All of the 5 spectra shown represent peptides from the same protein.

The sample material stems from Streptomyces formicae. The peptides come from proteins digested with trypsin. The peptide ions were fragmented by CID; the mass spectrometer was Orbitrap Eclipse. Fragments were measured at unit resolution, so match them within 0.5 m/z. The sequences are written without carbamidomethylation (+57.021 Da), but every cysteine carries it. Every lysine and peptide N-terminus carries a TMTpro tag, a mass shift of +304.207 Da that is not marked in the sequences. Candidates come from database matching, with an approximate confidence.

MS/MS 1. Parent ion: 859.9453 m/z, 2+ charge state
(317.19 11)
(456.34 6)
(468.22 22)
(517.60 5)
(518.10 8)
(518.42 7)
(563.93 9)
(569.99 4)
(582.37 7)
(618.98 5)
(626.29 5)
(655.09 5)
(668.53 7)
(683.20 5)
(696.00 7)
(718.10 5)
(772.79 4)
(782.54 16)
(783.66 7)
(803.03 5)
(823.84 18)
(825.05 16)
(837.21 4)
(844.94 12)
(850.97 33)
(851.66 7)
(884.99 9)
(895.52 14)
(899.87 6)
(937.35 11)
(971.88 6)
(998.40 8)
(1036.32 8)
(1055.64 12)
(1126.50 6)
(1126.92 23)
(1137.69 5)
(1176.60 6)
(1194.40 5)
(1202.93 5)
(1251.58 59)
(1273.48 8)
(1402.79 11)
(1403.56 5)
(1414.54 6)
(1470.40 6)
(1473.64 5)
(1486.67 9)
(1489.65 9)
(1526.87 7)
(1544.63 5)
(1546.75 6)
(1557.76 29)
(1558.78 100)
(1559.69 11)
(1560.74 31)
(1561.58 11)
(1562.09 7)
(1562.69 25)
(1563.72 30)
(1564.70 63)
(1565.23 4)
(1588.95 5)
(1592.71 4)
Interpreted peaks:
m/z 317.19: y3
m/z 468.22: b1
m/z 582.37: b3
m/z 626.29: y12++
m/z 683.20: b4
m/z 782.54: b5
m/z 783.66: b5 isotope
m/z 850.97: p-H2O++
m/z 895.52: b6
m/z 937.35: y8
m/z 1036.32: y9
m/z 1055.64: b7
m/z 1126.50: b8
m/z 1137.69: y10
m/z 1176.60: y11-H2O
m/z 1194.40: y11
m/z 1251.58: y12
m/z 1273.48: b9
m/z 1402.79: b10
m/z 1473.64: b11
m/z 1526.87: b12-H2O
m/z 1544.63: b12
Proposed sequence: YGGTVLCAFEAAR
Confidence: confident, 99%

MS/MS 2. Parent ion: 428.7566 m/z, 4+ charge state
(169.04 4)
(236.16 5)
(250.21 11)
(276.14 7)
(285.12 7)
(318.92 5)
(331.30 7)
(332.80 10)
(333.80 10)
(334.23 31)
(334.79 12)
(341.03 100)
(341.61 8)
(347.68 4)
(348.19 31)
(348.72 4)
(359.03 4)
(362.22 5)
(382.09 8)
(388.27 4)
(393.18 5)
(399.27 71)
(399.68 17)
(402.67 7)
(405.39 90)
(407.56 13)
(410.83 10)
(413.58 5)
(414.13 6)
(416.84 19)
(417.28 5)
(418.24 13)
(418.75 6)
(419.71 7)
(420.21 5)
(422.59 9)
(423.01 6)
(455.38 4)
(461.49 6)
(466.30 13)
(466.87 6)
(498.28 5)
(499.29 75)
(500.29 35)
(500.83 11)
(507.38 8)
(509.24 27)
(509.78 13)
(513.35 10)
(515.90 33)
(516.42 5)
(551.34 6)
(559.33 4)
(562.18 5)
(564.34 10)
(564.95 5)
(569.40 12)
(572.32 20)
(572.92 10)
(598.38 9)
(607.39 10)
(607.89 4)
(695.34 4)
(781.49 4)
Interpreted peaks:
m/z 250.21: b2++
m/z 331.30: y3
m/z 332.80: y6-H2O++
m/z 334.23: a1
m/z 341.61: y6++
m/z 348.19: b4++
m/z 362.22: b1
m/z 405.39: y11+++
m/z 416.84: b5++
m/z 466.30: b6++
m/z 499.29: b2
m/z 509.24: y9++
m/z 515.90: b7++
m/z 551.34: y5-H2O
m/z 569.40: y5
m/z 572.32: b8++
m/z 598.38: y11-H2O++
m/z 607.39: y11++
m/z 695.34: b4
m/z 781.49: y7
Proposed sequence: GHPVHVVLHTGVR
Confidence: confident, 99%

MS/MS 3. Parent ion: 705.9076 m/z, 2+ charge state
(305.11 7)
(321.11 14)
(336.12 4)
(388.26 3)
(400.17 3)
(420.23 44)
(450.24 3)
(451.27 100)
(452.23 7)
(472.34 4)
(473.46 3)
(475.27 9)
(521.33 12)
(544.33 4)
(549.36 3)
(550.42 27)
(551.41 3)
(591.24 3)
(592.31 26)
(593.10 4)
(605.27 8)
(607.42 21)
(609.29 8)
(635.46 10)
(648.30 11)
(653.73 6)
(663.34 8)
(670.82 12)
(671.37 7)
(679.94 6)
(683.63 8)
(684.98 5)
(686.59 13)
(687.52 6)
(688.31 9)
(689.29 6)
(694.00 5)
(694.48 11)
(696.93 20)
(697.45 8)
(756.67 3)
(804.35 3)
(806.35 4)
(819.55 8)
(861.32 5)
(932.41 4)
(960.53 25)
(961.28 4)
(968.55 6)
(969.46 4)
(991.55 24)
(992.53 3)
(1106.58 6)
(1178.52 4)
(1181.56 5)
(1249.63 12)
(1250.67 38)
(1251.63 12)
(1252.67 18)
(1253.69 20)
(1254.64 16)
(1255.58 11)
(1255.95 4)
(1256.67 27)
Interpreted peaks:
m/z 420.23: b1
m/z 451.27: y1
m/z 452.23: y1 isotope
m/z 521.33: b2
m/z 550.42: y2
m/z 551.41: y2 isotope
m/z 592.31: b3
m/z 607.42: y3
m/z 696.93: p-H2O++
m/z 804.35: b5
m/z 819.55: y5
m/z 861.32: b6
m/z 960.53: b7
m/z 991.55: y7
m/z 992.53: y7 isotope
Proposed sequence: DTADPGVK
Confidence: confident, 99%

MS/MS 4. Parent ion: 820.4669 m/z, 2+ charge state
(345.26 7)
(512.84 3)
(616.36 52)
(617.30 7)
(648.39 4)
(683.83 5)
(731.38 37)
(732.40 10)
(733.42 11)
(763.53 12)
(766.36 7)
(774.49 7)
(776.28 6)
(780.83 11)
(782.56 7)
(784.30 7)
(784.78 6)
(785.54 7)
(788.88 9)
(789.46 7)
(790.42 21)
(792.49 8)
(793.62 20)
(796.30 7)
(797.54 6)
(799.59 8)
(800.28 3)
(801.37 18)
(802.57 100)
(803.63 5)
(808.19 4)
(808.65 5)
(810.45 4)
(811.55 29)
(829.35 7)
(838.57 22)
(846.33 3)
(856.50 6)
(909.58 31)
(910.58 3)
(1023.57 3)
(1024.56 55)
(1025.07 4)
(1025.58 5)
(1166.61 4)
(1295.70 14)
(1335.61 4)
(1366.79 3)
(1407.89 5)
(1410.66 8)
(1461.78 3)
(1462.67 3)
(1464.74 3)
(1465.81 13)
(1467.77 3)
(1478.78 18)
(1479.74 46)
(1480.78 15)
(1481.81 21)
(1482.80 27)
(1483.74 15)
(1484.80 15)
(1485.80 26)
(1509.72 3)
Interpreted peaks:
m/z 345.26: y3
m/z 616.36: y6
m/z 617.30: y6 isotope
m/z 731.38: y7
m/z 732.40: y7 isotope
m/z 733.42: b9++
m/z 811.55: p-H2O++
m/z 829.35: y8-NH3
m/z 846.33: y8
m/z 909.58: b3
m/z 910.58: b3 isotope
m/z 1024.56: b4
m/z 1166.61: b6
m/z 1295.70: b7
m/z 1366.79: b8
m/z 1465.81: b9
Proposed sequence: GKDDAAEAVR
Confidence: confident, 99%

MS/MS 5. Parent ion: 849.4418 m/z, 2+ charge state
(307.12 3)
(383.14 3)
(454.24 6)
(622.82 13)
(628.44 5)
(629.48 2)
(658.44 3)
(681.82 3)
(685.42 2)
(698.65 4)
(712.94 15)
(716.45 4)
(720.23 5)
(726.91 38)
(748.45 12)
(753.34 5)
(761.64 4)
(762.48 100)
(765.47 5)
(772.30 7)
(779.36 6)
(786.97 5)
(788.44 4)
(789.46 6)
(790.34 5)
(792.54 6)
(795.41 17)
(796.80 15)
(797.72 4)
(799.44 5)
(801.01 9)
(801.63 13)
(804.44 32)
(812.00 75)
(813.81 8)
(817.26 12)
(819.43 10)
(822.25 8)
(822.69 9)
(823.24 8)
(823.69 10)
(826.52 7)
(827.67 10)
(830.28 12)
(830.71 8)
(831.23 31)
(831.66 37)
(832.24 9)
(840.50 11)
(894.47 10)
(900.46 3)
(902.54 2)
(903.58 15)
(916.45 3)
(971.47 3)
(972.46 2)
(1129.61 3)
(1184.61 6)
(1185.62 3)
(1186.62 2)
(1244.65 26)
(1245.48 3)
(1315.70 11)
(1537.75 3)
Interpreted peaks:
m/z 383.14: y4
m/z 454.24: y5
m/z 622.82: b8++
m/z 726.91: b10++
m/z 762.48: b11++
m/z 795.41: y8
m/z 804.44: b4
m/z 812.00: b12++
m/z 840.50: p-H2O++
m/z 894.47: y9
m/z 903.58: b5
m/z 1129.61: b7
m/z 1244.65: b8
m/z 1245.48: b8 isotope
m/z 1315.70: b9
Proposed sequence: ERVDVPEDAHAVG
Confidence: confident, 99%

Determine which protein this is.
UTP--glucose-1-phosphate uridylyltransferase (KY5_0696c, A0A291Q2M0).

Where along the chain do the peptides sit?
GKDDAAEAVR (85-94), YGGTVLCAFEAAR (156-168), DTADPGVK (181-188), GHPVHVVLHTGVR (246-258), ERVDVPEDAHAVG (291-303).

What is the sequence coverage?
Coverage = 57/303 residues = 19%.